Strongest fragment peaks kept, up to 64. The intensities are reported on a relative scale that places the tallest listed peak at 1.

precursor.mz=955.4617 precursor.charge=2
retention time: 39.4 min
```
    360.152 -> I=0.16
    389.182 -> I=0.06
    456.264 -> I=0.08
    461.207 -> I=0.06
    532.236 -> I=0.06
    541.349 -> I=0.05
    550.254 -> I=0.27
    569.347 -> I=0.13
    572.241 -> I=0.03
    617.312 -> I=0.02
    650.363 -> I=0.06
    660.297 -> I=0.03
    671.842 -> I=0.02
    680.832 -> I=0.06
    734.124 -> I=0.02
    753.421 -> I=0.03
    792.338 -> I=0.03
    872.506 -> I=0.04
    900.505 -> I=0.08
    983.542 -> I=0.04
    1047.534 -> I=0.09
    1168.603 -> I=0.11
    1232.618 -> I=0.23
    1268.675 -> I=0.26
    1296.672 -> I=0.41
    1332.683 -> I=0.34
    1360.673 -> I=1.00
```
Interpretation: DALRLPSFM(ox)GQQPFDTA (high, 90%)
Modified residues: oxidation on M9 | Formula: C84H128N22O27S | Calculated monoisotopic mass: 1908.9040 Da | Mass error: +2.5 ppm | Explained intensity: 80% | Backbone bonds with an ion: 7 of 16 | Neutral mass: 1908.909 Da | Peptide ends: one end was not made by the enzyme | Stretches of unproven order: D1-R4, P6-S7, G10-Q11, P13-A17
Ion assignments: 550.254 [y5], 456.264 [b4], 569.347 [b5 +L], 753.421 [b7 +PS], 900.505 [b8 +F], 1047.534 [b9 +M(ox)], 1232.618 [b11 +GQ], 1360.673 [b12 +Q], 680.832 [b12++], 532.236 [y5-H2O], 660.297 [y6-H2O], 983.542 [b9-CH4SO], 1296.672 [b12-CH4SO], 671.842 [b12-H2O++], 541.349 [a5], 872.506 [a8], 1332.683 [a12], 461.207 [internal PFDT]

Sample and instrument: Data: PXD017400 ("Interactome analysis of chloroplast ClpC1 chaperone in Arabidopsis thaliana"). The origin of the sample is Arabidopsis thaliana. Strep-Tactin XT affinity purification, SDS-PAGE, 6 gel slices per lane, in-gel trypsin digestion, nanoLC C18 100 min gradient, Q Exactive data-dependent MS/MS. The proteins underwent trypsin digestion. The measurements were made on Q Exactive.